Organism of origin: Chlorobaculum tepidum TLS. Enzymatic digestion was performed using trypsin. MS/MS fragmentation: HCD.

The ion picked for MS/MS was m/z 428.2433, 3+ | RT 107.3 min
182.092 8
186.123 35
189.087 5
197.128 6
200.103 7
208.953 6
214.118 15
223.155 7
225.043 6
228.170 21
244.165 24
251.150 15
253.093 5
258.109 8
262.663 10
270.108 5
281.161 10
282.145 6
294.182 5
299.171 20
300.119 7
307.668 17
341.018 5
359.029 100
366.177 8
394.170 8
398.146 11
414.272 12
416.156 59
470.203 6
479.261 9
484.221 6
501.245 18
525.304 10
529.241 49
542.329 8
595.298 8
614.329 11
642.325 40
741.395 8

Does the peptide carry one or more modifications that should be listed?
Negative.

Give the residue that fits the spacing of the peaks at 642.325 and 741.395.
The spacing of 99.070 matches valine (V), whose residue mass is 99.068.

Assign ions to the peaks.
y2 +KP 244.165 | y4 +AV 414.272 | y5 +Q 542.329 | b3 +YDH 416.156 | b4 +L 529.241 | b5 +L 642.325 | b6 +V 741.395 | y5-NH3 525.304 | b3-H2O 398.146 | a4 501.245 | a5 614.329 | int VQA 299.171 | int DHL 366.177 | int DHLL 479.261

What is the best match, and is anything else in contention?
YDHLLVQAVKP
P(correct): 0.99

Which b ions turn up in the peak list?
b3, b4, b5 and b6.

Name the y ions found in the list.
y2, y4 and y5.

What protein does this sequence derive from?
Bacteriochlorophyllide d C-20 methyltransferase (bchU, Q8KGE0), residues 328 to 338.

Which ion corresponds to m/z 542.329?
That's y5 at m/z 542.329, in other words the last 5 residues (QAVKP), charge 1+.